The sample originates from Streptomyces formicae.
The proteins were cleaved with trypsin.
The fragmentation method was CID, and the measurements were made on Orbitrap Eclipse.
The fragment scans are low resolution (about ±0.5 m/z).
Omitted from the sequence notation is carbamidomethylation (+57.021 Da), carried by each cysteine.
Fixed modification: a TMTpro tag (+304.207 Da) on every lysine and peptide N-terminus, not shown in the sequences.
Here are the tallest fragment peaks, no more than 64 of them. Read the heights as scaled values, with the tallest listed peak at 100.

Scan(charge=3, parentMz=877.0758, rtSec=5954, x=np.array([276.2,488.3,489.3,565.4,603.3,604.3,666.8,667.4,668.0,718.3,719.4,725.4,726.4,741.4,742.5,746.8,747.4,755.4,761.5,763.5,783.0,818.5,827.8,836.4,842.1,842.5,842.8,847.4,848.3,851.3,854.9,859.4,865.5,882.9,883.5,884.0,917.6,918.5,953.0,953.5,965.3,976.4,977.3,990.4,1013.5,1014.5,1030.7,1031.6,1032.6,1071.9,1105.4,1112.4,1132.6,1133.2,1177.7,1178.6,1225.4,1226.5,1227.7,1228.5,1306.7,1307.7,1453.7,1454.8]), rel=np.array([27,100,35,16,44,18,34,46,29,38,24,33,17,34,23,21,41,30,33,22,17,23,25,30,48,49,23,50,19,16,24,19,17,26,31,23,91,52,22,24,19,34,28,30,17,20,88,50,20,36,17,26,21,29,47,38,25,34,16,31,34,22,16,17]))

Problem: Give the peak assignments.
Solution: y2 276.2, y4 488.3, y4 M+1 489.3, y5 603.3, y5 M+1 604.3, y6 718.3, b4 761.5, b5 818.5, b12++ 827.8, y7 847.4, y7 M+1 848.3, b13-H2O++ 882.9, b6 917.6, b6 M+1 918.5, y8 976.4, b15++ 1014.5, b7 1030.7, b7 M+1 1031.6, b16++ 1071.9, y9 1105.4, b8 or b18++ 1177.7, b19++ 1228.5, b9 1306.7, b9 M+1 1307.7, b10 1453.7, b10 M+1 1454.8

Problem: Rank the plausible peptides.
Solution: IDDLGVLFEM[+15.9949]AEEEDDPDTR 99%

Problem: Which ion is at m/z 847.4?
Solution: mz=847.4; ion=y7; description=the last 7 residues (EDDPDTR), charge 1+